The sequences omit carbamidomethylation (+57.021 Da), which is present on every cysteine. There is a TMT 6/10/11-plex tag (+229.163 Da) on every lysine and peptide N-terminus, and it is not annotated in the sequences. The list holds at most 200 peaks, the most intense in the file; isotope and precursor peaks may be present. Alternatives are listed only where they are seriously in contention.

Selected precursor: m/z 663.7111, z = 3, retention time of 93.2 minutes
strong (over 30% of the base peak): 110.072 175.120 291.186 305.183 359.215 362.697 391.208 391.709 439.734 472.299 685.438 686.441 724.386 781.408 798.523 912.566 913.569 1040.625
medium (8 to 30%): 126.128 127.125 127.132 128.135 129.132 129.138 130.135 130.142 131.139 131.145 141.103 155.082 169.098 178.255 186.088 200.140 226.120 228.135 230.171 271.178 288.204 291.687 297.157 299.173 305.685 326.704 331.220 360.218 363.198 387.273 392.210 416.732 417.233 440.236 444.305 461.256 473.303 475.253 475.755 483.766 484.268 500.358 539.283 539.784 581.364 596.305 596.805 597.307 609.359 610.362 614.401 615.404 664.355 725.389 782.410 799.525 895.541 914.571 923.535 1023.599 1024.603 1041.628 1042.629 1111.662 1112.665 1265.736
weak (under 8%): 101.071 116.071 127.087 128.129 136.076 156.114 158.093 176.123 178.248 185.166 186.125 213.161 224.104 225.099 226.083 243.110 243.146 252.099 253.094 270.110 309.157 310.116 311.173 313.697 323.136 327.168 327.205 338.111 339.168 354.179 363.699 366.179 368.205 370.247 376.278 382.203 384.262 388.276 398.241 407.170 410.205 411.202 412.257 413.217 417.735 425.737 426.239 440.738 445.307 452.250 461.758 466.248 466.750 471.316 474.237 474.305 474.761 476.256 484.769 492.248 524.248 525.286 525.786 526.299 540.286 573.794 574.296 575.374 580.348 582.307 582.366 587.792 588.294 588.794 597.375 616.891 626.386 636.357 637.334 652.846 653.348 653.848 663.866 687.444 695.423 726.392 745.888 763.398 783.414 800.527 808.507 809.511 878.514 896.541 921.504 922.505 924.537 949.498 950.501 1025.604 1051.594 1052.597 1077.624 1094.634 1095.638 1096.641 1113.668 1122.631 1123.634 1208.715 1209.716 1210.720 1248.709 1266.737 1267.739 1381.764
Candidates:
1. EIHDGPAQNLANIVLR [very strong, 99%]
Elemental formula: C84[13C]4H146N25[15N]O26 | Calculated mass: 1988.1006 Da | Error: +5.5 ppm | Intensity explained: 83% | Source protein: histidine kinase (Dhaf_2790, B8FX95) | Species: Desulfitobacterium hafniense
Marked peaks: 101.071 [Imm-Q] | 110.072 [Imm-H] | 126.128 [tag reporter] | 127.087 [internal GP-CO] | 127.125 [tag reporter] | 127.132 [tag reporter] | 128.129 [tag reporter] | 128.135 [tag reporter] | 129.132 [tag reporter] | 129.138 [tag reporter] | 130.135 [tag reporter] | 130.142 [tag reporter] | 131.139 [tag reporter] | 131.145 [tag reporter] | 141.103 [internal PA-CO] | 155.082 [internal GP] | 158.093 [y1-NH3] | 169.098 [internal PA] | 175.120 [y1] | 176.123 [y1 isotope] | 185.166 [internal IV-CO] | 186.088 [internal AN] | 200.140 [internal NL-CO] | 213.161 [internal IV] | 225.099 [internal HD-CO] | 226.120 [internal GPA] | 228.135 [internal NL] | 230.171 [whole tag] | 243.110 [internal QN] | 253.094 [internal HD] | 270.110 [internal DGP] | 271.178 [y2-NH3] | 288.204 [y2] | 297.157 [internal PAQ] | 299.173 [internal NLA] | 305.183 [b3++] | 305.685 [b3++ isotope] | 310.116 [internal HDG] | 327.205 [internal NIV] | 331.220 [a1] | 354.179 [internal GPAQ] | 359.215 [b1] | 360.218 [b1 isotope] | 362.697 [b4++] | 363.198 [b4++ isotope] | 363.699 [b4++ 2nd isotope] | 366.179 [internal IHD] | 370.247 [y3-NH3] | 382.203 [b5-H2O++] | 387.273 [y3] | 388.276 [y3 isotope] | 391.208 [b5++] | 391.709 [b5++ isotope] | 392.210 [b5++ 2nd isotope] | 398.241 [internal ANIV] | 407.170 [internal HDGP] | 411.202 [internal PAQN] | 412.257 [internal LANI] | 413.217 [internal NLAN] | 439.734 [b6++] | 440.236 [b6++ isotope] | 440.738 [b6++ 2nd isotope] | 444.305 [a2] | 445.307 [a2 isotope] | 466.248 [b7-H2O++] | 466.750 [b7-H2O++ isotope] | 472.299 [b2] | 473.303 [b2 isotope] | 474.305 [b2 2nd isotope] | 475.253 [b7++] | 475.755 [b7++ isotope] | 476.256 [b7++ 2nd isotope] | 500.358 [y4] | 539.283 [b8++] | 539.784 [b8++ isotope] | 540.286 [b8++ 2nd isotope] | 581.364 [a3] | 582.366 [a3 isotope] | 587.792 [b9-NH3++] | 588.294 [b9-NH3++ isotope] | 588.794 [b9-NH3++ 2nd isotope] | 596.305 [b9++] | 596.805 [b9++ isotope] | 597.307 [b9++ 2nd isotope] | 597.375 [y5-NH3] | 609.359 [b3] | 610.362 [b3 isotope] | 614.401 [y5] | 615.404 [y5 isotope] | 652.846 [b10++] | 653.348 [b10++ isotope] | 653.848 [b10++ 2nd isotope] | 685.438 [y6] | 686.441 [y6 isotope] | 687.444 [y6 2nd isotope] | 724.386 [b4] | 725.389 [b4 isotope] | 726.392 [b4 2nd isotope] | 763.398 [b5-H2O] | 781.408 [b5] | 782.410 [b5 isotope] | 783.414 [b5 2nd isotope] | 798.523 [y7] | 799.525 [y7 isotope] | 800.527 [y7 2nd isotope] | 895.541 [y8-NH3] | 896.541 [y8-NH3 isotope] | 912.566 [y8] | 913.569 [y8 isotope] | 914.571 [y8 2nd isotope] | 921.504 [a7] | 922.505 [a7 isotope] | 949.498 [b7] | 950.501 [b7 isotope] | 1023.599 [y9-NH3] | 1024.603 [y9-NH3 isotope] | 1025.604 [y9-NH3 2nd isotope] | 1040.625 [y9] | 1041.628 [y9 isotope] | 1042.629 [y9 2nd isotope] | 1094.634 [y10-NH3] | 1095.638 [y10-NH3 isotope] | 1096.641 [y10-NH3 2nd isotope] | 1111.662 [y10] | 1112.665 [y10 isotope] | 1113.668 [y10 2nd isotope] | 1208.715 [y11] | 1209.716 [y11 isotope] | 1210.720 [y11 2nd isotope] | 1248.709 [y12-NH3] | 1265.736 [y12] | 1266.737 [y12 isotope] | 1267.739 [y12 2nd isotope]

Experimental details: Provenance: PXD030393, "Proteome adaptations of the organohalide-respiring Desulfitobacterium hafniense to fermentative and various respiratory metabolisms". Organism: Desulfitobacterium hafniense DCB-2. Sample details: strain: DCB-2; material: cells; extract: OFF-Gel peptide fraction; fraction: 05. The protease here was trypsin. Precursors were fragmented using HCD; instrument: Orbitrap Fusion Lumos.